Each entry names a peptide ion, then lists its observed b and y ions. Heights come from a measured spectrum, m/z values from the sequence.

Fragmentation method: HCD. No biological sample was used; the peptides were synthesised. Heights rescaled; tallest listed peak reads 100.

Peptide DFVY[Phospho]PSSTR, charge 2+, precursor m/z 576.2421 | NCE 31
175.119;4% = y(1)
263.103;48% = b(2)
274.145;3% = y(5)^2
276.167;2% = y(2)
362.171;11% = b(3)
363.199;2% = y(3)
395.660;2% = y(6)^2
445.194;15% = y(7)^2
450.231;4% = y(4)
518.729;2% = y(8)^2
547.283;100% = y(5)
605.201;2% = b(4)
790.313;49% = y(6)
889.382;26% = y(7)

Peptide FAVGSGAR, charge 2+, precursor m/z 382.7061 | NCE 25
175.119;2% = y(1)
219.113;63% = b(2)
273.653;7% = y(6)^2
303.178;3% = y(3)
318.181;3% = b(3)
390.210;11% = y(4)
447.231;83% = y(5)
546.299;100% = y(6)
617.337;26% = y(7)

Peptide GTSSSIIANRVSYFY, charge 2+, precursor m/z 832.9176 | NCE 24
159.076;3% = b(2)
182.081;13% = y(1)
246.108;2% = b(3)
329.150;100% = y(2)
333.140;3% = b(4)
420.173;6% = b(5)
492.213;18% = y(3)
494.265;6% = b(10)^2
533.257;15% = b(6)
543.799;3% = b(11)^2
579.245;11% = y(4)
587.315;8% = b(12)^2
646.341;13% = b(7)
668.846;10% = b(13)^2
678.313;5% = y(5)
710.367;2% = y(12)^2
717.378;5% = b(8)
742.381;21% = b(14)^2
834.414;10% = y(6)
948.457;38% = y(7)
987.522;17% = b(10)
1019.495;88% = y(8)
1086.590;45% = b(11)
1132.579;97% = y(9)
1173.622;36% = b(12)
1245.663;20% = y(10)
1332.695;11% = y(11)
1336.686;61% = b(13)
1419.727;3% = y(12)
1483.754;5% = b(14)
1506.759;3% = y(13)

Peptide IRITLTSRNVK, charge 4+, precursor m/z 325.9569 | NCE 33
147.113;34% = y(1)
242.666;7% = b(4)^2
246.181;7% = y(2)
270.192;100% = b(2)
302.182;22% = y(5)^2
352.706;44% = y(6)^2
360.224;5% = y(3)
383.277;24% = b(3)
396.579;5% = y(10)^3
409.248;12% = y(7)^2
484.324;47% = b(4)
516.325;7% = y(4)
597.408;3% = b(5)
603.357;47% = y(5)
704.405;59% = y(6)
817.489;5% = y(7)

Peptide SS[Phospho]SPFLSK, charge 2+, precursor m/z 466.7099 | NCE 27
147.113;21% = y(1)
234.145;34% = y(2)
255.038;11% = b(2)
296.179;46% = y(5)^2
339.695;4% = y(6)^2
347.229;16% = y(3)
494.297;14% = y(4)
591.350;100% = y(5)
678.382;27% = y(6)
845.380;4% = y(7)

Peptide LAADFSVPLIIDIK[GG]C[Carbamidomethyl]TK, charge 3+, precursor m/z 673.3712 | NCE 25
147.113;3% = y(1)
185.128;80% = b(2)
248.160;3% = y(2)
256.166;16% = b(3)
371.193;16% = b(4)
382.210;4% = y(5)^2
408.191;11% = y(3)
439.724;4% = y(6)^2
496.266;17% = y(7)^2
518.261;7% = b(5)
552.808;6% = y(8)^2
605.293;3% = b(6)
650.329;17% = y(4)
657.876;100% = y(10)^2
704.361;13% = b(7)
707.410;15% = y(11)^2
750.926;14% = y(12)^2
763.413;11% = y(5)
801.414;2% = b(8)
824.461;16% = y(13)^2
878.440;33% = y(6)
881.974;11% = y(14)^2
914.498;10% = b(9)
917.493;27% = y(15)^2
953.011;9% = y(16)^2
991.524;32% = y(7)
1027.582;3% = b(10)
1104.608;11% = y(8)
1217.692;3% = y(9)
1255.693;1% = b(12)
1314.745;60% = y(10)

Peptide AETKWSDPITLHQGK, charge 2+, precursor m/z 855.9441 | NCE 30
147.113;2% = y(1)
201.087;15% = b(2)
204.134;6% = y(2)
302.135;10% = b(3)
332.193;21% = y(3)
430.230;15% = b(4)
469.252;42% = y(4)
582.336;16% = y(5)
616.309;30% = b(5)
641.333;2% = y(11)^2
683.383;23% = y(6)
703.341;9% = b(6)
705.380;14% = y(12)^2
754.381;10% = b(13)^2
755.904;27% = y(13)^2
782.891;3% = b(14)^2
818.368;49% = b(7)
893.520;100% = y(8)
1008.547;16% = y(9)
1028.505;8% = b(9)
1095.579;58% = y(10)
1242.636;8% = b(11)
1281.659;53% = y(11)
1379.695;5% = b(12)

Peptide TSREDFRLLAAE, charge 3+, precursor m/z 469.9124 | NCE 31
148.060;48% = y(1)
219.098;12% = y(2)
410.240;1% = y(7)^2
446.717;8% = b(7)^2
503.259;9% = b(8)^2
559.801;38% = b(9)^2
589.258;16% = b(5)
595.320;100% = b(10)^2
630.838;66% = b(11)^2

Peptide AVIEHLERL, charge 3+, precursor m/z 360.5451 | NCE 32
132.102;15% = y(1)
171.113;11% = b(2)
288.203;18% = y(2)
334.198;91% = y(5)^2
398.719;21% = y(6)^2
417.246;68% = y(3)
455.261;11% = y(7)^2
504.795;2% = y(8)^2
530.330;100% = y(4)
667.389;67% = y(5)
796.431;46% = y(6)
909.515;2% = y(7)

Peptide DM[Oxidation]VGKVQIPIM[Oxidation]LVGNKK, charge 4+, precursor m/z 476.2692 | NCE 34
147.113;26% = y(1)
223.640;3% = y(4)^2
263.070;47% = b(2)
269.158;2% = y(7)^3
273.174;8% = y(5)^2
275.208;13% = y(2)
329.716;3% = y(6)^2
339.204;9% = y(9)^3
362.138;6% = b(3)
389.251;6% = y(3)
403.234;10% = y(7)^2
419.159;4% = b(4)
446.272;100% = y(4)
459.776;8% = y(8)^2
492.763;34% = b(9)^2
508.302;67% = y(9)^2
514.313;11% = y(14)^3
545.341;56% = y(5)
547.336;11% = y(15)^3
549.305;13% = b(10)^2
564.844;11% = y(10)^2
628.873;4% = y(11)^2
646.323;3% = b(6)
658.425;43% = y(6)
678.408;6% = y(12)^2
742.455;8% = y(13)^2
774.381;13% = b(7)
805.460;32% = y(7)
887.466;18% = b(8)
918.544;5% = y(8)
1015.597;7% = y(9)

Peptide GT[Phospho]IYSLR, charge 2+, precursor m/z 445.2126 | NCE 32
175.119;9% = y(1)
288.203;3% = y(2)
375.235;27% = y(3)
538.298;100% = y(4)
651.382;13% = y(5)

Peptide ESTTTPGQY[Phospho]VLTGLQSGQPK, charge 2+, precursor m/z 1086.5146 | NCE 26
244.166;7% = y(2)
318.130;1% = b(3)
429.246;1% = y(4)
516.278;4% = y(5)
520.225;2% = b(5)
644.336;5% = y(6)
757.420;2% = y(7)
814.442;9% = y(8)
826.906;100% = y(15)^2
877.430;14% = y(16)^2
915.489;10% = y(9)
927.953;2% = y(17)^2
978.477;1% = y(18)^2
1028.573;8% = y(10)
1127.642;4% = y(11)
1144.456;1% = b(10)
1370.672;5% = y(12)
1555.752;2% = y(14)
1652.804;12% = y(15)

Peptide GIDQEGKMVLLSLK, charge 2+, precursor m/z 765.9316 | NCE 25
147.113;37% = y(1)
171.113;13% = b(2)
260.197;23% = y(2)
286.140;10% = b(3)
347.229;51% = y(3)
414.198;9% = b(4)
460.313;25% = y(4)
479.737;2% = b(9)^2
536.279;9% = b(10)^2
543.241;19% = b(5)
559.336;2% = y(10)^2
573.397;23% = y(5)
592.821;5% = b(11)^2
600.262;4% = b(6)
623.365;42% = y(11)^2
636.337;8% = b(12)^2
672.465;12% = y(6)
680.879;100% = y(12)^2
728.357;9% = b(7)
737.421;5% = y(13)^2
803.506;35% = y(7)
859.398;11% = b(8)
931.601;10% = y(8)
958.466;20% = b(9)
988.622;53% = y(9)
1071.550;22% = b(10)
1117.665;24% = y(10)
1184.634;22% = b(11)
1245.724;5% = y(11)
1271.666;15% = b(12)
1360.750;10% = y(12)
1384.750;8% = b(13)

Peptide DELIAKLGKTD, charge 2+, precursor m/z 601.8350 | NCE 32
134.045;2% = y(1)
235.092;17% = y(2)
245.077;100% = b(2)
358.161;58% = b(3)
363.187;4% = y(3)
366.716;3% = y(7)^2
420.209;11% = y(4)
423.258;7% = y(8)^2
471.245;8% = b(4)
479.800;16% = y(9)^2
533.293;11% = y(5)
535.316;8% = b(10)^2
542.282;3% = b(5)
544.322;4% = y(10)^2
661.388;13% = y(6)
732.425;38% = y(7)
783.461;3% = b(7)
840.483;1% = b(8)
845.509;18% = y(8)
958.593;5% = y(9)
968.578;2% = b(9)